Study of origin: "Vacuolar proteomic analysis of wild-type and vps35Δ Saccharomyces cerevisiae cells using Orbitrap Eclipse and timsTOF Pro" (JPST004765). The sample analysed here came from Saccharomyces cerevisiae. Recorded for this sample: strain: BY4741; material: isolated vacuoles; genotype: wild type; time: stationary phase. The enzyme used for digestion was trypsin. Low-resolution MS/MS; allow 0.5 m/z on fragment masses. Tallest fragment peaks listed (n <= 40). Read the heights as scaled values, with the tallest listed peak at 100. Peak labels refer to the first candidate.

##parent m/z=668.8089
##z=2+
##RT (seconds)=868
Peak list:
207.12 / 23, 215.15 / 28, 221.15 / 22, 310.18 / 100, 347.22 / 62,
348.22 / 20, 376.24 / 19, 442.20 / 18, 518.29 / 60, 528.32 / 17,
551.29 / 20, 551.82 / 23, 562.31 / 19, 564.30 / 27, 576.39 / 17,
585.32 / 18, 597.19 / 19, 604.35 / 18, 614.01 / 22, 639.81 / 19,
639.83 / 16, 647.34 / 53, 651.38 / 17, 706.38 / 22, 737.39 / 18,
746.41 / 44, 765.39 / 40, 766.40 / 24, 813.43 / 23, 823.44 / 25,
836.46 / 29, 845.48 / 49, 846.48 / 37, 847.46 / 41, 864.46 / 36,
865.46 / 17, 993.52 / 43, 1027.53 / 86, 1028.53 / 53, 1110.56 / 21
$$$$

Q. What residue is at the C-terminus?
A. The residue is glutamine (Q).

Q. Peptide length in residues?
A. It contains 11 residues.

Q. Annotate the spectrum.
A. 310.18 (y2 +YQ); 823.44 (y6); 993.52 (y8 +GL); 215.15 (b2 +DV); 765.39 (b7); 864.46 (b8 +V); 1027.53 (b9 +Y); 847.46 (b8-NH3); 737.39 (a7); 836.46 (a8); 766.40 (b7 isotope); 865.46 (b8 isotope); 1028.53 (b9 isotope)

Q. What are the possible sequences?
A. {"DVEGLNHVYYQ": 0.98}

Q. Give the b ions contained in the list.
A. b2, b7, b8 and b9.

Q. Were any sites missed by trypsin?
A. Missed sites: 0.

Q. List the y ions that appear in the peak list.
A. y2, y6 and y8.